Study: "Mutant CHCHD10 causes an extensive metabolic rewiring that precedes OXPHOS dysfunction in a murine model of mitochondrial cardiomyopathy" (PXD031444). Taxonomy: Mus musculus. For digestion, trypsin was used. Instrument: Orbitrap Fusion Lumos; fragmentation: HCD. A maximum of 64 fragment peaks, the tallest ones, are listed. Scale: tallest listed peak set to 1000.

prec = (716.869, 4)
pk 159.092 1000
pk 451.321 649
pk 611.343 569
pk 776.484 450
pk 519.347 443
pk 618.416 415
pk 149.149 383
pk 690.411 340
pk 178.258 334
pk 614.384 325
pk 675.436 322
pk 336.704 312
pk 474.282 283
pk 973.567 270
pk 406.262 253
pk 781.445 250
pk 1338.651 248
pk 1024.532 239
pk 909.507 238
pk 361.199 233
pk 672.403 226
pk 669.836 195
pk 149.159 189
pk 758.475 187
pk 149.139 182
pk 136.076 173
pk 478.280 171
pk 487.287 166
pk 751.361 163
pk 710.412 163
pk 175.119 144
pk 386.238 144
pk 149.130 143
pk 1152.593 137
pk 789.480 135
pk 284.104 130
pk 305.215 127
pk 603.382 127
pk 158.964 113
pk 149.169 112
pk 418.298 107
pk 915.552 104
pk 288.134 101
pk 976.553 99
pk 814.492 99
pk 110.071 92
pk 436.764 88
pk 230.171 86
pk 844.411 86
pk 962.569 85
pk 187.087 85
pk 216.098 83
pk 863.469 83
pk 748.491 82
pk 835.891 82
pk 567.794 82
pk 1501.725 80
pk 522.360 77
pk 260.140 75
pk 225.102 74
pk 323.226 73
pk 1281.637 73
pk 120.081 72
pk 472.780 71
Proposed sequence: [TMTpro]-TLVGTWNTWYGEQDQAVHLWR, confident, 99%
Share of listed intensity explained: 56% | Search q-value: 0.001 | Protein: Protein NipSnap homolog 2 (Nipsnap2, O55126) | Position in protein: 104-124 | Species: Mus musculus | Order not fixed by the main ion series: N7-T8
Identified fragments:
pk 159.092 1000 imm(W)
pk 451.321 649 unknown
pk 611.343 569 y4
pk 776.484 450 b5
pk 519.347 443 b2
pk 618.416 415 b3
pk 149.149 383 unknown
pk 690.411 340 unknown
pk 178.258 334 unknown
pk 614.384 325 unknown
pk 675.436 322 b4
pk 336.704 312 unknown
pk 474.282 283 y3
pk 973.567 270 unknown
pk 406.262 253 b1
pk 781.445 250 y6
pk 1338.651 248 y11
pk 1024.532 239 y8
pk 909.507 238 y7
pk 361.199 233 y2
pk 672.403 226 unknown
pk 669.836 195 y11^2
pk 149.159 189 unknown
pk 758.475 187 b5-H2O
pk 149.139 182 unknown
pk 136.076 173 imm(Y)
pk 478.280 171 unknown
pk 487.287 166 unknown
pk 751.361 163 y12^2
pk 710.412 163 y5
pk 175.119 144 y1
pk 386.238 144 unknown
pk 149.130 143 unknown
pk 1152.593 137 y9
pk 789.480 135 unknown
pk 284.104 130 unknown
pk 305.215 127 intact tag
pk 603.382 127 unknown
pk 158.964 113 unknown
pk 149.169 112 unknown
pk 418.298 107 unknown
pk 915.552 104 unknown
pk 288.134 101 int(TW)
pk 976.553 99 unknown
pk 814.492 99 unknown
pk 110.071 92 imm(H)
pk 436.764 88 unknown
pk 230.171 86 unknown
pk 844.411 86 y13^2
pk 962.569 85 b6
pk 187.087 85 unknown
pk 216.098 83 int(NT)
pk 863.469 83 unknown
pk 748.491 82 a5
pk 835.891 82 y13-NH3^2
pk 567.794 82 y9-H2O^2
pk 1501.725 80 y12
pk 522.360 77 unknown
pk 260.140 75 int(TW-CO)
pk 225.102 74 unknown
pk 323.226 73 unknown
pk 1281.637 73 y10
pk 120.081 72 unknown
pk 472.780 71 unknown